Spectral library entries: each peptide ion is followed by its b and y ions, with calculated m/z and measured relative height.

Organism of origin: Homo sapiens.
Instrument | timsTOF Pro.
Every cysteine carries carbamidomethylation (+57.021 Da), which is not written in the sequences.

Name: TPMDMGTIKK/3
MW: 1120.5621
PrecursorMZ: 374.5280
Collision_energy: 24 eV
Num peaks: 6
275.208 60 y2
388.292 71 y3
489.340 53 y4
546.361 50 y5
792.428 47 y7
923.469 100 y8

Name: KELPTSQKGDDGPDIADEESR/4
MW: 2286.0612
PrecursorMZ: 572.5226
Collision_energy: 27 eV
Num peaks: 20
262.151 37 y2
328.684 71 b6(2+)
371.229 71 b3
391.194 53 y3
516.236 16 y9(2+)
520.236 14 y4
569.329 37 b5
628.810 55 b12(2+)
635.263 72 y5
656.361 31 b6
677.336 62 b13(2+)
688.284 76 y13(2+)
706.300 100 y6
734.849 49 b14(2+)
784.420 52 b7
791.391 48 b15(2+)
819.384 6 y7
884.423 42 b17(2+)
934.411 16 y8
1199.590 13 b11

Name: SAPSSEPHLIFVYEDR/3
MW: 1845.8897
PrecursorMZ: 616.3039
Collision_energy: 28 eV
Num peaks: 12
419.188 53 y3
471.240 86 y7(2+)
582.252 94 y4
644.838 68 y10(2+)
681.320 51 y5
752.875 86 y12(2+)
796.391 87 y13(2+)
828.389 54 y6
844.918 99 y14(2+)
941.473 100 y7
1054.557 46 y8
1288.668 45 y10

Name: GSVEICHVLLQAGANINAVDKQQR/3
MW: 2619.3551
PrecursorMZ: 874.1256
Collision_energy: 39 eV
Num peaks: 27
373.172 51 b4
422.735 100 y7(2+)
431.236 73 y3
486.256 21 b5
536.299 56 y9(2+)
554.795 61 b10(2+)
559.331 32 y4
618.824 58 b11(2+)
646.286 60 b6
654.342 64 b12(2+)
657.350 16 y12(2+)
674.358 47 y5
718.372 63 b14(2+)
773.426 51 y6
783.345 38 b7
813.440 38 y15(2+)
844.464 51 y7
869.982 51 y16(2+)
882.414 39 b8
919.516 14 y17(2+)
958.506 31 y8
988.045 24 y18(2+)
995.498 62 b9
1071.591 53 y9
1108.582 29 b10
1159.600 66 b22(2+)
1189.124 38 y21(2+)

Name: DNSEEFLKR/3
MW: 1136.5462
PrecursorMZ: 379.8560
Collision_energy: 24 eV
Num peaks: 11
282.187 40 y4(2+)
303.214 41 y2
346.708 8 y5(2+)
411.229 19 y6(2+)
416.298 100 y3
454.745 32 y7(2+)
511.767 52 y8(2+)
563.366 41 y4
692.409 38 y5
821.452 7 y6
908.484 23 y7

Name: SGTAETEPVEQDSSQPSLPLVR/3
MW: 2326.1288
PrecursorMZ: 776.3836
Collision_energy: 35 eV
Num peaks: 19
274.187 34 y2
391.250 85 y7(2+)
446.188 26 b5
484.324 25 y4
547.236 32 b6
597.408 47 y5
676.278 92 b7
684.440 19 y6
773.331 16 b8
781.493 100 y7
826.436 39 y15(2+)
872.400 42 b9
909.552 10 y8
996.584 25 y9
1001.442 17 b10
1083.616 21 y10
1092.045 8 y20(2+)
1129.501 32 b11
1331.560 20 b13

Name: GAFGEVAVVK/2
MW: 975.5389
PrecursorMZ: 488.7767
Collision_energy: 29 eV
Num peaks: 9
246.181 19 y2
276.134 55 b3
333.156 85 b4
345.250 25 y3
416.287 80 y4
515.355 100 y5
644.398 55 y6
701.419 97 y7
848.488 65 y8